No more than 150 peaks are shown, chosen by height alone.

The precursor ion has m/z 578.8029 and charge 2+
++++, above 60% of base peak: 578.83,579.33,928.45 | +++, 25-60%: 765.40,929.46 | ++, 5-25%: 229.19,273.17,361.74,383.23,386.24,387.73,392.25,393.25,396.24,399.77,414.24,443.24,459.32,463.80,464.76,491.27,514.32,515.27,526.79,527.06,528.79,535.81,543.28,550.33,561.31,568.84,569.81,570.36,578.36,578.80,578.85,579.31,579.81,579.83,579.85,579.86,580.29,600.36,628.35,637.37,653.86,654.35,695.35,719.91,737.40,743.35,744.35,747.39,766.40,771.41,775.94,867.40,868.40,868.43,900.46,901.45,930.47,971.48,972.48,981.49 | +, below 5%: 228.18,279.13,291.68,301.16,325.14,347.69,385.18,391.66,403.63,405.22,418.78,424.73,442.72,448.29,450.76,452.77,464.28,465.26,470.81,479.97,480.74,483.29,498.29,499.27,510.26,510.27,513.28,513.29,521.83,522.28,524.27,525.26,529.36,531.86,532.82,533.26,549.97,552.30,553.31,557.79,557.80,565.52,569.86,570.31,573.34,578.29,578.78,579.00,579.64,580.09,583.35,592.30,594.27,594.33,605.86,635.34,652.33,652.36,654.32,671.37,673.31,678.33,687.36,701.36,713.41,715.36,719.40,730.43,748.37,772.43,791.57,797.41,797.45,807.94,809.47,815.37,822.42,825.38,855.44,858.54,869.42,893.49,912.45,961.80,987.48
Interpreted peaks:
229.19  y2 or a3
386.24  b4
392.25  y3
393.25  y3 13C
515.27  b5
529.36  y4
600.36  a6
628.35  b6
747.39  b7-18
765.40  b7
766.40  b7 13C
771.41  y6
900.46  y7
901.45  y7 13C
928.45  b8
929.46  b8 13C
971.48  y8
972.48  y8 13C
What it could be:
- GKAEELHYPL (very strong, 99%)
Elemental formula: C53H81N13O16
Monoisotopic mass: 1155.5924 Da
Share of listed intensity explained: 27%
Cleavages seen: 7 of 9
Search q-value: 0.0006
From protein: Reticulocalbin-2 (RCN2, Q14257)
Taxon: Homo sapiens
Measured neutral mass: 1155.591 Da
Specificity: one end was not made by the enzyme
Residues the ladder does not order: G1-K2, P9-L10

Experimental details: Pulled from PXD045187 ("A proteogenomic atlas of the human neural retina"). Species sampled: Homo sapiens. Sample details: material: neural retina; clinical group: healthy (no visual impairment). The peptides come from proteins digested with chymotrypsin. Acquisition instrument: timsTOF Pro 2. Fragment m/z values are accurate only to about 0.5.